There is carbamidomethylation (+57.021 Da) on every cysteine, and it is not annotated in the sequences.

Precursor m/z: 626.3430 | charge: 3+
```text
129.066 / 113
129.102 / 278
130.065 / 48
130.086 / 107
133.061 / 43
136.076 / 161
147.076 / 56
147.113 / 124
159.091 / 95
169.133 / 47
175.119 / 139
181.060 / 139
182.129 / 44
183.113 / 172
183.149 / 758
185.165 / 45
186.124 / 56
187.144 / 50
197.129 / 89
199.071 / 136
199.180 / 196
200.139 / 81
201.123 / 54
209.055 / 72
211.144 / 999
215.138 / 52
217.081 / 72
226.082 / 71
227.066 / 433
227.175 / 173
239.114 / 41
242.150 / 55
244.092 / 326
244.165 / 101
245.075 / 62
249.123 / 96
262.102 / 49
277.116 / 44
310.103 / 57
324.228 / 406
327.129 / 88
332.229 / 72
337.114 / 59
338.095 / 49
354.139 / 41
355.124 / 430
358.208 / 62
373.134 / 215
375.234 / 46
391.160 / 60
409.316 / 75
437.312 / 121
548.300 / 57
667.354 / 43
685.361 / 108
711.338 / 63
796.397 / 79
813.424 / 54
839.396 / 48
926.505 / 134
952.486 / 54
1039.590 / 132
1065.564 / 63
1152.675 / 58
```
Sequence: none found
Observed mass: 1876.007 Da

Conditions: Cleaved with trypsin. These are HCD spectra.